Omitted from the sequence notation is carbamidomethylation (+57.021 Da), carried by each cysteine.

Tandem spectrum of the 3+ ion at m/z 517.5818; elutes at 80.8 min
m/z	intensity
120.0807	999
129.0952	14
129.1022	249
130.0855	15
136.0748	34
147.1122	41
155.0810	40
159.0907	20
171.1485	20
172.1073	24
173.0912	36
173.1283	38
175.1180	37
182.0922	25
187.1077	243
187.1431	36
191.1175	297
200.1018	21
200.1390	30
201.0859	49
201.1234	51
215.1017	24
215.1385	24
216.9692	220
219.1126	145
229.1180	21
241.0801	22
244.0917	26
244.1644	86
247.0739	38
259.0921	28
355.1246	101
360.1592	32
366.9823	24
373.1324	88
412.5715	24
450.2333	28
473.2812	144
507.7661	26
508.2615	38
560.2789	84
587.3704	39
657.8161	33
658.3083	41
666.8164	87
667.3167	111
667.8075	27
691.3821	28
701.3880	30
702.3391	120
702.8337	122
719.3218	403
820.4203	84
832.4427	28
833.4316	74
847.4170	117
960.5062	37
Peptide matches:
1) FAEENLKPMCSPK 0.99
PTMs: only the fixed ones | Elemental formula: C67H107N17O21S2 | Theoretical neutral mass: 1549.7269 Da | Error: -2.1 ppm | Bond coverage: 7 of 12 | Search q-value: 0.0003 | From protein: Thioredoxin domain-containing protein (THAPSDRAFT_24932, B8CCU1) | Observed mass: 1549.724 Da
Fragment assignments: {"120.0807": "imm F", "129.1022": "y1-H2O", "130.0855": "y1-NH3", "147.1122": "y1", "173.0912": "AE-CO internal", "191.1175": "a2", "201.0859": "AE internal", "219.1126": "b2", "241.0801": "EE-H2O internal", "244.0917": "EN internal", "244.1644": "y2", "259.0921": "EE internal", "355.1246": "EEN-H2O internal", "360.1592": "y6++", "373.1324": "EEN internal", "657.8161": "y11-H2O++", "658.3083": "y11-NH3++", "666.8164": "y11++", "667.3167": "y11++ isotope", "702.3391": "y12++", "719.3218": "y6", "847.4170": "y7", "960.5062": "y8"}

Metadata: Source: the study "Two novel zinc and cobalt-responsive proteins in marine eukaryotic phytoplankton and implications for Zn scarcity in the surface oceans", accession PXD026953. Sample conditions: organism: Thalassiosira pseudonana; strain: CCMP1335; material: whole cells; treatment: zinc added (no cobalt); time: log phase; medium: EDTA-buffered trace metal seawater medium. Peptides were generated by digestion with trypsin. Instrument of acquisition: Q Exactive.